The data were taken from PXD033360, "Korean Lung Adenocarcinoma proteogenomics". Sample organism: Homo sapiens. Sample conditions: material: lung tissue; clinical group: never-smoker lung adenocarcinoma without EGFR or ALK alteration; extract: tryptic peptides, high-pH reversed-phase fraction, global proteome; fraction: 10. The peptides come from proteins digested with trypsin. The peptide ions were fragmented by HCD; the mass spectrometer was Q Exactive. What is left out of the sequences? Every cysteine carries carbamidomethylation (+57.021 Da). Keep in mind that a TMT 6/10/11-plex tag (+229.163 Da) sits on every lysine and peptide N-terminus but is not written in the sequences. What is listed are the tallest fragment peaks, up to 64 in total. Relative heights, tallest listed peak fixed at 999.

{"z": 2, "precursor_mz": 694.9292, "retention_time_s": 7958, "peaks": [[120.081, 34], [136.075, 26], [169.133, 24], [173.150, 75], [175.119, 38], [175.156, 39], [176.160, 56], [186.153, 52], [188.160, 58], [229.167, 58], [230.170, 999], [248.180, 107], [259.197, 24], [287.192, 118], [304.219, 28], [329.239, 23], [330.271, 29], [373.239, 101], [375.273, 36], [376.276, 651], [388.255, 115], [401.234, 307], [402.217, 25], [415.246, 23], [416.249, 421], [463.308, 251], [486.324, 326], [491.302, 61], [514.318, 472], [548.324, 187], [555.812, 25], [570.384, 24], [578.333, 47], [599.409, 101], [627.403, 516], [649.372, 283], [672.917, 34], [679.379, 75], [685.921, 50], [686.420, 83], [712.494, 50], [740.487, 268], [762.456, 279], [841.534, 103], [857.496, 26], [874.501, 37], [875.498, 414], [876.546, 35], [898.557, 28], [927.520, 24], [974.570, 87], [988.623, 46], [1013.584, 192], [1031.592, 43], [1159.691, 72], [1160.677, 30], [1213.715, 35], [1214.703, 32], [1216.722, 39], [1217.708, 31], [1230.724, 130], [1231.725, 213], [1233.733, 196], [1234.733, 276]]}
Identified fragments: 376.276 -> y1 | 491.302 -> y2 | 548.324 -> y3 | 649.372 -> y4 | 762.456 -> y5 | 988.623 -> y7 | 287.192 -> b1 | 401.234 -> b2 | 514.318 -> b3 | 627.403 -> b4 | 740.487 -> b5 | 841.534 -> b6 | 898.557 -> b7 | 1013.584 -> b8 | 259.197 -> a1 | 373.239 -> a2 | 486.324 -> a3 | 599.409 -> a4 | 712.494 -> a5 | 685.921 -> p-H2O++ | 686.420 -> p-NH3++ | 230.170 -> cleaved tag
First choice: GNLLLTGDK (prob. 0.99)
Formula: C56[13C]8H111N13[15N]2O18 | Calculated monoisotopic mass: 1387.8441 Da | Backbone bonds with an ion: 8 of 8 | Source protein: E3 ubiquitin-protein ligase UBR4 (UBR4, Q5T4S7) | Location: 4583-4591 | Protein's organism: Homo sapiens | Order taken from the database: none